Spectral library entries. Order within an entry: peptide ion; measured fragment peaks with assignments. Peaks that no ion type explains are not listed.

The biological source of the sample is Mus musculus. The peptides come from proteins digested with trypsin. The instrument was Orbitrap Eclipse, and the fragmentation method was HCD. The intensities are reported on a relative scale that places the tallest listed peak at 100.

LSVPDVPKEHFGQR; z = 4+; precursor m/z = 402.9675
110.071	7% <Imm-H>
120.081	29% <Imm-F>
159.113	48% <SV-CO internal>
173.128	10% <a2>
175.119	13% <y1>
185.092	11% <PD-CO internal>
187.108	10% <SV internal>
197.128	5% <VP internal>
201.123	7% <b2>
213.087	48% <PD internal>
226.155	13% <PK internal>
312.156	11% <VPD internal>
322.666	8% <y5++>
355.196	4% <PKE internal>
360.199	11% <y3>
437.226	35% <y11+++>
451.235	16% <y7++>
492.257	4% <PKEH internal>
499.761	100% <y8++>
507.266	19% <y4>
549.294	22% <y9++>
598.299	3% <y10-NH3++>
606.808	22% <y10++>
644.325	20% <y5>
655.334	15% <y11++>
773.365	22% <y6>
901.454	8% <y7>
998.508	31% <y8>
Confidence in the match: high

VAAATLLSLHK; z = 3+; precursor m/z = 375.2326
84.082	24% <Imm-K-NH3>
86.097	100% <Imm-L/I>
110.073	50% <Imm-H>
129.104	44% <y1-H2O>
130.088	15% <y1-NH3>
143.120	24% <a2>
147.115	29% <y1>
171.115	11% <b2>
226.122	11% <AAT-H2O internal>
244.134	9% <AAT internal>
266.165	12% <y2-H2O>
284.176	20% <y2>
338.187	7% <SLH internal>
484.296	20% <y4>
597.383	23% <y5>
811.514	8% <y7>
Confidence in the match: high

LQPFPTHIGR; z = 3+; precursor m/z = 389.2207
84.044	6% <Imm-Q-NH3>
86.096	79% <Imm-L/I>
101.071	6% <Imm-Q>
110.071	18% <Imm-H>
120.081	62% <Imm-F>
143.118	6% <IG-CO internal>
171.113	7% <IG internal>
175.119	18% <y1>
217.133	69% <PF-CO internal>
225.123	19% <b2-NH3>
232.140	11% <y2>
241.645	22% <y4++>
242.149	24% <b2>
245.128	12% <PF internal>
251.150	5% <HI internal>
292.169	12% <y5++>
331.689	4% <y6-H2O++>
336.167	7% <PTH internal>
340.695	38% <y6++>
345.225	19% <y3>
383.216	5% <precursor-H2O+++>
414.229	8% <y7++>
449.248	4% <PTHI internal>
454.240	5% <y8-NH3++>
482.283	21% <y4>
483.238	4% <FPTH internal>
583.329	23% <b5>
662.370	7% <y6-H2O>
663.358	6% <y6-NH3>
680.382	100% <y6>
827.450	12% <y7>
Confidence in the match: high